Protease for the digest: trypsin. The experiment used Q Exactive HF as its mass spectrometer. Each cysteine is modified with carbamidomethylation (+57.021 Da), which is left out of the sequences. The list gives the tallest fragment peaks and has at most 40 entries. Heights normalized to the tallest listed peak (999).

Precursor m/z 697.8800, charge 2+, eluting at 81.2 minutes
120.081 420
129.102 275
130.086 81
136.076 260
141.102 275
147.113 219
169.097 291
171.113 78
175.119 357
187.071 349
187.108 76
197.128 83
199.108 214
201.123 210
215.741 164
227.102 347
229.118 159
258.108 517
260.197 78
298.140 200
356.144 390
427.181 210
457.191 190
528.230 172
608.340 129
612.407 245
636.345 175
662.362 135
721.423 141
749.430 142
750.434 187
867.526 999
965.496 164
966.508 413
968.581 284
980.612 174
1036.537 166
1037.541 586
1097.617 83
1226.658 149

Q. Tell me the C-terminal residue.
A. Lysine, K.

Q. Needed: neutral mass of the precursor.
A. 1393.745 Da. Working: subtract the proton mass 1.00728 from the m/z, then multiply by 2.

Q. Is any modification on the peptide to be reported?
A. No modifications to list.

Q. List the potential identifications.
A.
- APEETPASPAALLK - high, 99%

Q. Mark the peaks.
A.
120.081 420 n/a
129.102 275 y1-H2O
130.086 81 y1-NH3
136.076 260 n/a
141.102 275 a2
147.113 219 y1
169.097 291 b2
171.113 78 n/a
175.119 357 n/a
187.071 349 n/a
187.108 76 n/a
197.128 83 n/a
199.108 214 n/a
201.123 210 n/a
215.741 164 n/a
227.102 347 n/a
229.118 159 n/a
258.108 517 n/a
260.197 78 y2
298.140 200 b3
356.144 390 int. PEE
427.181 210 b4
457.191 190 int. PEET
528.230 172 b5
608.340 129 n/a
612.407 245 y6
636.345 175 n/a
662.362 135 y13++
721.423 141 n/a
749.430 142 n/a
750.434 187 n/a
867.526 999 y9
965.496 164 n/a
966.508 413 n/a
968.581 284 y10
980.612 174 n/a
1036.537 166 n/a
1037.541 586 n/a
1097.617 83 y11
1226.658 149 y12

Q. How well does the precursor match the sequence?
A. Calculation gives m/z 697.8799, hence an error of +0.1 ppm.

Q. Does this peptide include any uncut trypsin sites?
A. None present.

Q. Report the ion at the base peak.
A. The identity of the m/z 867.526 peak is y9: the last 9 residues (PASPAALLK), charge 1+.